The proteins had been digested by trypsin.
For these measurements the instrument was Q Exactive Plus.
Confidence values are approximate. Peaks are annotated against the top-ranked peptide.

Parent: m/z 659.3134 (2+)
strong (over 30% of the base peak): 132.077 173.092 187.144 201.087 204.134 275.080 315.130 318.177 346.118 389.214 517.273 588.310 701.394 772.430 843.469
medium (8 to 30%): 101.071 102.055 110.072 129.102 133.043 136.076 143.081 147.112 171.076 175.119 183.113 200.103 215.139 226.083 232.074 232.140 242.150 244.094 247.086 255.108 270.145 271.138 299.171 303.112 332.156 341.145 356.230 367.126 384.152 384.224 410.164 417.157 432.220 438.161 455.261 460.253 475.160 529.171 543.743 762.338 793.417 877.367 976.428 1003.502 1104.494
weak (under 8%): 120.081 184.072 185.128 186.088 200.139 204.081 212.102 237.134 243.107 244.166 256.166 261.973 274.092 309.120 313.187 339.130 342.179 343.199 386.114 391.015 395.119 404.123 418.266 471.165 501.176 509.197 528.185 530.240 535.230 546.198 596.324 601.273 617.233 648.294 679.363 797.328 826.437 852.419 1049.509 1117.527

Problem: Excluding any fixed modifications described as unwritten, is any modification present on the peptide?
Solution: Yes. The peptide carries the following: carbamidomethylation on C4.

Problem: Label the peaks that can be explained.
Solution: y(1) +K 147.112 | y(2) +G 204.134 | y(3) +N 318.177 | y(4) +A 389.214 | y(5) +A 460.253 | y(6) +G 517.273 | y(7) +A 588.310 | y(8) +L 701.394 | y(9) +A 772.430 | y(10) +A 843.469 | y(11) +C(cam) 1003.502 | b(2) +AE 201.087 | b(3) +N 315.130 | b(4) +C(cam) 475.160 | b(5) +A 546.198 | b(6) +A 617.233 | y(1)-H2O 129.102 | y(10)-NH3 826.437 | b(5)-H2O 528.185 | b(5)-NH3 529.171 | a(2) 173.092 | int. AA 143.081 | int. AL 185.128 | int. AN 186.088 | int. AGA 200.103 | int. C(cam)A-CO 204.081 | int. EN-H2O 226.083 | int. C(cam)A 232.074 | int. LAG 242.150 | int. ANG 243.107 | int. EN 244.094 | int. NC(cam)-CO 247.086 | int. AAL 256.166 | int. AGAA 271.138 | int. NC(cam) 275.080 | int. C(cam)AA 303.112 | int. ALAG 313.187 | int. NC(cam)A 346.118 | int. ENC(cam)-H2O 386.114 | int. ENC(cam) 404.123 | int. NC(cam)AA 417.157 | immonium E 102.055 | immonium C(cam) 133.043

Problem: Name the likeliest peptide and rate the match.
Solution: AENC(cam)AALAGAANGK (99%)

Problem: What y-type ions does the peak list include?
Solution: y1, y2, y3, y4, y5, y6, y7, y8, y9, y10 and y11.

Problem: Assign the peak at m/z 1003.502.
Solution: The signal at m/z 1003.502 is annotated y(11): the last 11 residues (CAALAGAANGK), charge 1+.

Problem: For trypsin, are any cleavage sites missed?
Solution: The peptide contains none.

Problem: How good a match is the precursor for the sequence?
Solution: The error is -1.6 ppm relative to the theoretical m/z of 659.3144.